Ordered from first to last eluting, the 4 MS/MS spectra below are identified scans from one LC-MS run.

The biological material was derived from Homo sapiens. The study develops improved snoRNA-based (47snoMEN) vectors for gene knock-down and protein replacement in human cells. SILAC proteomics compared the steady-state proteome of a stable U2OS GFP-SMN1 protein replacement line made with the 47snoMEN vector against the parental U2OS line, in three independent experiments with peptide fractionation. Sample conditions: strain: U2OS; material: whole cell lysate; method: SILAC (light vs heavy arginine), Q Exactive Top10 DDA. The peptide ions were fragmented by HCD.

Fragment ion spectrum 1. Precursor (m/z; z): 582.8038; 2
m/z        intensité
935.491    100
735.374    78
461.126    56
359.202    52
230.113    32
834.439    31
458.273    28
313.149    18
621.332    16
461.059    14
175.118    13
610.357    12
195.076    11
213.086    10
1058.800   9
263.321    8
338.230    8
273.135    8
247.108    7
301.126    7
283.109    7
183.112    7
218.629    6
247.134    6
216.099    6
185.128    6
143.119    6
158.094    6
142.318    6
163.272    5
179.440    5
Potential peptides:
1) TQTVNYVPSR, probability 99%
Calculated monoisotopic mass: 1163.5935 Da | Observed mass: 1163.593 Da
Labelled peaks:
y1-NH3: 158.094
y1: 175.118
b2-NH3: 213.086
b2: 230.113
b3-H2O: 313.149
y3: 359.202
y4: 458.273
y5: 621.332
y6: 735.374
y7: 834.439
y8: 935.491

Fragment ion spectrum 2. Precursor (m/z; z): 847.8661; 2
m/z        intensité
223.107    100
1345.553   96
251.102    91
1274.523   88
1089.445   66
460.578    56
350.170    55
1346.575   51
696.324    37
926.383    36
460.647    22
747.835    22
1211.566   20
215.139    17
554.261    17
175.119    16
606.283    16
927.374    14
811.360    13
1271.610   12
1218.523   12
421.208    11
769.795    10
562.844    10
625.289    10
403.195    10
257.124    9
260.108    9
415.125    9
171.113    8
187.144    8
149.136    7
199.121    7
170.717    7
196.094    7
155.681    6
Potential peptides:
1) SYVAGQYDDAASYQ[Deamidated]R, probability 99%
Calculated monoisotopic mass: 1693.7220 Da | Observed mass: 1693.718 Da
Labelled peaks:
int. VA: 171.113
y1: 175.119
a2: 223.107
b2: 251.102
int. AGQ: 257.124
b3: 350.170
b4-H2O: 403.195
b4: 421.208
y4: 554.261
b6: 606.283
y5: 625.289
y6: 696.324
y7: 811.360
y8: 926.383
y9: 1089.445
y11: 1274.523
y12: 1345.553

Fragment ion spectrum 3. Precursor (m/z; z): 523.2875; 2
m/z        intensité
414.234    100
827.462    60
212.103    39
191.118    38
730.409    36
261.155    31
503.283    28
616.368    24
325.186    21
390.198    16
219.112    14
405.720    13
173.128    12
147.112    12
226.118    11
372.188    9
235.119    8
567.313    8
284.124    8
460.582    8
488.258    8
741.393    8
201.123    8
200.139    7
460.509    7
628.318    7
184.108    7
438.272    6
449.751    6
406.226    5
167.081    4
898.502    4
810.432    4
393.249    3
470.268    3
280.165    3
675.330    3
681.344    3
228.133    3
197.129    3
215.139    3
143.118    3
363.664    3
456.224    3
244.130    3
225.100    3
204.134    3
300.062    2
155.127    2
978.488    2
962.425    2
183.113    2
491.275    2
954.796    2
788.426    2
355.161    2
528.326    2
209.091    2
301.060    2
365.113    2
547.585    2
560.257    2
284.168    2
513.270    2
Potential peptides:
1) FAPNILENK, probability 99%
Calculated monoisotopic mass: 1044.5604 Da | Observed mass: 1044.560 Da
Labelled peaks:
y1: 147.112
int. PN-CO: 184.108
a2: 191.118
int. NI-CO: 200.139
int. PN: 212.103
b2: 219.112
int. NI: 228.133
y2-NH3: 244.130
y2: 261.155
int. PNI: 325.186
y3-H2O: 372.188
y3: 390.198
y7-NH3++: 405.720
y7++: 414.234
int. PNIL: 438.272
y8++: 449.751
y4: 503.283
int. PNILE: 567.313
y5: 616.368
y6: 730.409
y7-NH3: 810.432
y7: 827.462
y8: 898.502

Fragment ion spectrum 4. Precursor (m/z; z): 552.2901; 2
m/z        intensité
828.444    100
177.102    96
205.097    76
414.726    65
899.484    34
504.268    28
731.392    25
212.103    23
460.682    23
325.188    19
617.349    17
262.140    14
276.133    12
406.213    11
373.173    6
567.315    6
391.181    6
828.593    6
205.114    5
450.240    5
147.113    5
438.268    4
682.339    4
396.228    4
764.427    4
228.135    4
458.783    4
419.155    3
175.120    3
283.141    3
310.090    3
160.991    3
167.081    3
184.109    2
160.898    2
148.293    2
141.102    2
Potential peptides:
1) GFAPNILEN[Deamidated]K, probability 99%
Calculated monoisotopic mass: 1102.5659 Da | Observed mass: 1102.566 Da
Labelled peaks:
y1: 147.113
a2: 177.102
int. PN-CO: 184.109
b2: 205.097
int. PN: 212.103
int. NI: 228.135
y2: 262.140
b3: 276.133
int. APN: 283.141
int. PNI: 325.188
y3-H2O: 373.173
y3: 391.181
y7-NH3++: 406.213
y7++: 414.726
int. PNIL: 438.268
y8++: 450.240
y4: 504.268
int. PNILE: 567.315
y5: 617.349
int. PNILEN[Deamidated]: 682.339
y6: 731.392
y7: 828.444
y8: 899.484